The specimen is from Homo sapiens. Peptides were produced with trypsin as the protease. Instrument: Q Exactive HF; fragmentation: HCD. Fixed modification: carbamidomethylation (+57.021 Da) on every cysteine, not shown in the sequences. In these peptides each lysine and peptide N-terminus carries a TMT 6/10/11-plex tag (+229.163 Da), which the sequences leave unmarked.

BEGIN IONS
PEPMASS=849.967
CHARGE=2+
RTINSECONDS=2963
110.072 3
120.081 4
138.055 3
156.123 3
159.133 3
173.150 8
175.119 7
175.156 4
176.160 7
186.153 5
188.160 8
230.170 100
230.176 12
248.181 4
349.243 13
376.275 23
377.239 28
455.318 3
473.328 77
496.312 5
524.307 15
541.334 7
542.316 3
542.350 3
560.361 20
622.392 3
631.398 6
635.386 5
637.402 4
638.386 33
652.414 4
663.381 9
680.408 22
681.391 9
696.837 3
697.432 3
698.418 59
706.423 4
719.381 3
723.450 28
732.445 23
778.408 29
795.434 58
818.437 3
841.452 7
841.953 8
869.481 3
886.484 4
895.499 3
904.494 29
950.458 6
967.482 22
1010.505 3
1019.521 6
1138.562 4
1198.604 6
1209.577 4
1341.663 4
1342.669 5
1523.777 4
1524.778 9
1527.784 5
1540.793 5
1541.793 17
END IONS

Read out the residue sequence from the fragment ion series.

The precursor is at m/z 849.967, its charge is 2+, and its neutral mass is 1697.919 Da.

The y ladder begins at 19.018 (water plus a proton) and is read from the C-terminus:
y1 376.275: +357.257 = K(+229.16)
y2 473.328: +97.053 = P
y3 560.361: +87.033 = S
y4 631.398: +71.037 = A
y5 732.445: +101.047 = T
y7 904.494: +172.049 = a gap that fits D + G (order open)
y8 1019.521: +115.027 = a gap consistent with D
Between the last y ion and the whole peptide (MH+): 679.41 = an unassigned stretch

b series from the N-terminal end, starting value H+ (1.007):
b1 377.239: +376.232 = F with the terminal +229.16
b2 524.307: +147.068 = F
b3 680.408: +156.101 = R
b4 795.434: +115.026 = a gap consistent with D
b6 967.482: +172.048 = a gap that fits D + G (order open)

Reading, N- to C-terminus: FFR{115.026}{172.048}TASPK (unresolved stretches are given as masses).

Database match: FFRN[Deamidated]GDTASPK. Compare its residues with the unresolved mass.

N[Deamidated] accounts for the 115.026 gap (calc. 115.027).
GD accounts for the 172.048 gap (calc. 172.048).
Calculated mass 1697.914 Da; observed 1697.919 Da.

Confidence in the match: 99%
Peak assignments:
m/z 120.081: immonium F
m/z 230.170: intact tag
m/z 349.243: a1
m/z 376.275: y1
m/z 377.239: b1
m/z 455.318: y2-H2O
m/z 473.328: y2
m/z 496.312: a2
m/z 524.307: b2
m/z 542.350: y3-H2O
m/z 560.361: y3
m/z 631.398: y4
m/z 652.414: a3
m/z 663.381: b3-NH3
m/z 680.408: b3
m/z 732.445: y5
m/z 778.408: b4-NH3
m/z 795.434: b4
m/z 841.452: parent-NH3 2+
m/z 841.953: parent-NH3 2+ iso1
m/z 886.484: y7-H2O
m/z 904.494: y7
m/z 950.458: b6-NH3
m/z 967.482: b6
m/z 1019.521: y8
m/z 1209.577: b9-NH3